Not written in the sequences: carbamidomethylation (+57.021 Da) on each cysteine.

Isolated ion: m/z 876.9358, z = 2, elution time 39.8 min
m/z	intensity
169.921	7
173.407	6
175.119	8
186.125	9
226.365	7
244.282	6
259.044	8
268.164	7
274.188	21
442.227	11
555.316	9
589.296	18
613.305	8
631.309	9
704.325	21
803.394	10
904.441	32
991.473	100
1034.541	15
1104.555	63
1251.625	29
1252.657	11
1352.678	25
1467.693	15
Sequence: ATLDTFLSTVDAEDVR - confident, 99%
Modifications: none | Chemical formula: C75H121N19O29 | Error: -0.4 ppm | Protein: Undecaprenyl-phosphate mannosyltransferase (FEAC_03130, A0A0D8FXR4) | Location: 21-36 | Observed mass: 1751.857 Da
Ion assignments: 175.12 y1 | 268.16 b3-H2O | 274.19 y2 | 589.30 y5 | 631.31 b6-H2O | 704.33 y6 | 803.39 y7 | 904.44 y8 | 991.47 y9 | 1104.56 y10 | 1251.63 y11 | 1352.68 y12 | 1467.69 y13

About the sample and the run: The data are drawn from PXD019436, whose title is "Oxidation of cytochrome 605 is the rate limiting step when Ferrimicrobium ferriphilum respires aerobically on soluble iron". Material from Ferrimicrobium acidiphilum DSM 19497 was analysed. Sample details: strain: DSM 19497; material: cells. Protease: trypsin. The spectra come from Orbitrap Fusion, and fragmentation was by HCD.